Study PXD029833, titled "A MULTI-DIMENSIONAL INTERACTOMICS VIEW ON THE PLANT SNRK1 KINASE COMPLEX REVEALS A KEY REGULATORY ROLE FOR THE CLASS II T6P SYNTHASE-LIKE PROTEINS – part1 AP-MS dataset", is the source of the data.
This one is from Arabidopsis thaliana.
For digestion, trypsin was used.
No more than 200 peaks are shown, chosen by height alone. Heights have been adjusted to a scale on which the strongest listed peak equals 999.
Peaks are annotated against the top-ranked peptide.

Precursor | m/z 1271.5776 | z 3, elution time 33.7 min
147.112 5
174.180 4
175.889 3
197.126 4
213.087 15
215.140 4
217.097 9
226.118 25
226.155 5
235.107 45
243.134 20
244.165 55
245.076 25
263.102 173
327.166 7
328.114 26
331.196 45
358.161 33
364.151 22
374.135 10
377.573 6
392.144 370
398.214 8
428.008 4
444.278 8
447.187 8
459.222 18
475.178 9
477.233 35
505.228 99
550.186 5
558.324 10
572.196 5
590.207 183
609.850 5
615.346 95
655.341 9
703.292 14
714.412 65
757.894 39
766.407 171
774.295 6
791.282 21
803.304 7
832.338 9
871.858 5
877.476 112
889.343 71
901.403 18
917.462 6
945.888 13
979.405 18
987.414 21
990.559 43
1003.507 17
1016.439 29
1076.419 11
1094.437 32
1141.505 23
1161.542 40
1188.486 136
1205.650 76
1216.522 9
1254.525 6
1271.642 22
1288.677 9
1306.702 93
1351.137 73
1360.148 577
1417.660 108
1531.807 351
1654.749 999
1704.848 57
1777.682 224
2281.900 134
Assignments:
147.11  y1
244.17  y2
331.20  y3
444.28  y4
558.32  y5
615.35  y6
714.41  y7
877.48  y8
990.56  y9
1205.65  y11
1306.70  y12
1531.81  y14
766.41  y14++
1161.54  y22++
1360.15  y26++
1417.66  y27++
1654.75  y31++
263.10  b2
392.14  b3
505.23  b4
832.34  b7
979.41  b8
1094.44  b9
2281.90  b21
226.16  y2-H2O
1288.68  y12-H2O
757.89  y14-NH3++
1351.14  y26-H2O++
374.14  b3-H2O
1076.42  b9-H2O
235.11  a2
364.15  a3
477.23  a4
213.09  int(PD)
215.14  int(EL-CO)
226.12  int(PQ)
243.13  int(EL)
245.08  int(DE)
327.17  int(PQT)
328.11  int(PDD)
358.16  int(DEL)
398.21  int(PSGR)
447.19  int(FDPS)
475.18  int(PDDF)
590.21  int(PDDFD)
655.34  int(PQTTNL)
Leading candidate: FDELPDDFDPSGRPGSFDDGDPQTTNLYVGNLSPK (90%)
Elemental formula: C167H242N42O61; Theoretical neutral mass: 3811.7126 Da; Bonds covered: 19 of 34; Residues the ladder does not order: F1-D2, P5-D7, P10-R13, P14-D21, P22-Q23, T25-N26